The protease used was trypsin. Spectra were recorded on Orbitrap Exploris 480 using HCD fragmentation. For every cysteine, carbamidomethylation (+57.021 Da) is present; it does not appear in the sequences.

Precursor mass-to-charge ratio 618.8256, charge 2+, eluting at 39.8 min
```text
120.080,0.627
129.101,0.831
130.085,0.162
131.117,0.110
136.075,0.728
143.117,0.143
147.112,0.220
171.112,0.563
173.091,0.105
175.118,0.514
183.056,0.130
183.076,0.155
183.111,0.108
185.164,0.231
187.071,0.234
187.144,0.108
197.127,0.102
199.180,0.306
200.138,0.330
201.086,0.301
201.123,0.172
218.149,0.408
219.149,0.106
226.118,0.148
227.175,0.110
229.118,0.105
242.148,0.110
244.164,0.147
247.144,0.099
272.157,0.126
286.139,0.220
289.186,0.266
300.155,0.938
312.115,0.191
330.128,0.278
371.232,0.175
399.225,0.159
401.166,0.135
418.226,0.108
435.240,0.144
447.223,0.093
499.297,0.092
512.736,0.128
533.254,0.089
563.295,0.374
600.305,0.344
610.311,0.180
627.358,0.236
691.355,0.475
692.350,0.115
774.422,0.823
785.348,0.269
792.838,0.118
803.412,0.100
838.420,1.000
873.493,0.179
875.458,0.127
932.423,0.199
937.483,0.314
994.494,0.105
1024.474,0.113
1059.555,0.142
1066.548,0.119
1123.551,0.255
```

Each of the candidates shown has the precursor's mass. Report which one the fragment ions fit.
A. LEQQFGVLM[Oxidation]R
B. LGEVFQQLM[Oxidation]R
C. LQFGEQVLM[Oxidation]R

Pick B, LGEVFQQLM[Oxidation]R.

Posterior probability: 99%
Assignments: 120.08: Imm-F, 143.12: a2, 171.11: b2, 175.12: y1, 272.16: a3, 286.14: internal GEV, 300.16: b3, 399.23: b4, 435.24: y3, 499.30: y4-64, 563.30: y4, 610.31: prec-17(2+), 627.36: y5-64, 691.36: y5, 774.42: y6-64, 838.42: y6, 873.49: y7-64, 937.48: y7, 1059.56: y9-64, 1066.55: y8, 1123.55: y9